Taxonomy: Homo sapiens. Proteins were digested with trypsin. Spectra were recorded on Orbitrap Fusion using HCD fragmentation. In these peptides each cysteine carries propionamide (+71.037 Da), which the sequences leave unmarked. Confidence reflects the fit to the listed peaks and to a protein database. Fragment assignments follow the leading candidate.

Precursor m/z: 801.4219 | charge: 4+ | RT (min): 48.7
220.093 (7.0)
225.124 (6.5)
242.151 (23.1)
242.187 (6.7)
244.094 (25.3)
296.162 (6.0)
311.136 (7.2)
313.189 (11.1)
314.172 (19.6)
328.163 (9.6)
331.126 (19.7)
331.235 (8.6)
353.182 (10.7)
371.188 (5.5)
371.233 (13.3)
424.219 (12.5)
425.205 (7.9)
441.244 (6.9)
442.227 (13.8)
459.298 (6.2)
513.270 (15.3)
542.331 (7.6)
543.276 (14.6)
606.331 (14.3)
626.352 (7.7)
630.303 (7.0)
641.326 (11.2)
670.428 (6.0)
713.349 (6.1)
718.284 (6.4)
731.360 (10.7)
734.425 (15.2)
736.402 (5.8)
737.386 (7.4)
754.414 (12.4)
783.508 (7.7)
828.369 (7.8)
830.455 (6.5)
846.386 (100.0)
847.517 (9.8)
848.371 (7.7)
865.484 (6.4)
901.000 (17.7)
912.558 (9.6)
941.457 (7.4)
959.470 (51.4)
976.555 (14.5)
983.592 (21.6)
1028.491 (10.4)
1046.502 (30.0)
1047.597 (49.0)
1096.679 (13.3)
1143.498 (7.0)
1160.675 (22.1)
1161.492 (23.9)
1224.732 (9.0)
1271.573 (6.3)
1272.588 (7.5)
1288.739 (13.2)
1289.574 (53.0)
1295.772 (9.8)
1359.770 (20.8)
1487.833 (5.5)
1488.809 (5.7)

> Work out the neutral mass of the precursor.
By the relation M = (m/z − 1.00728) × 4, M is 3201.658 Da.

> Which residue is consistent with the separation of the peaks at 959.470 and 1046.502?
The gap is 87.032, which matches serine (S), residue mass 87.032.

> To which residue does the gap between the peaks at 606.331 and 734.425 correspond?
Delta = 128.094; match: lysine (K) (residue mass 128.095).

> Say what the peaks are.
331.235 = y3+ +LAK; 459.298 = y4+ +Q; 606.331 = y5+ +M(ox); 734.425 = y6+ +K; 847.517 = y7+ +L; 976.555 = y8+ +E; 1047.597 = y9+ +A; 1160.675 = y10+ +I; 1288.739 = y11+ +Q; 1359.770 = y12+ +A; 1487.833 = y13+ +Q; 865.484 = y15++ +EL; 901.000 = y16++ +A; 242.187 = b2+ +KL; 371.233 = b3+ +E; 543.276 = b5+ +GD; 731.360 = b7+ +ST; 846.386 = b8+ +D; 959.470 = b9+ +L; 1046.502 = b10+ +S; 542.331 = y5-CH4SO+; 670.428 = y6-CH4SO+; 783.508 = y7-CH4SO+; 912.558 = y8-CH4SO+; 983.592 = y9-CH4SO+; 1096.679 = y10-CH4SO+; 1224.732 = y11-CH4SO+; 1295.772 = y12-CH4SO+; 713.349 = b7-H2O+; 828.369 = b8-H2O+; 941.457 = b9-H2O+; 1028.491 = b10-H2O+; 1271.573 = b12-H2O+; 242.151 = internal QI; 244.094 = internal DQ; 296.162 = internal IAE-H2O; 313.189 = internal QIA; 314.172 = internal IAE; 328.163 = internal QAQ; 331.126 = internal SDQ; 441.244 = internal LQAQ

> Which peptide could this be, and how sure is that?
KLEGDSTDLSDQIAELQAQIAELKM(ox)QLAK 99%

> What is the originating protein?
Myosin-9 (MYH9, P35579), residues 1052 to 1080.

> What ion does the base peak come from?
For m/z 846.386, the assignment is b8+: the first 8 residues (KLEGDSTD), charge 1+.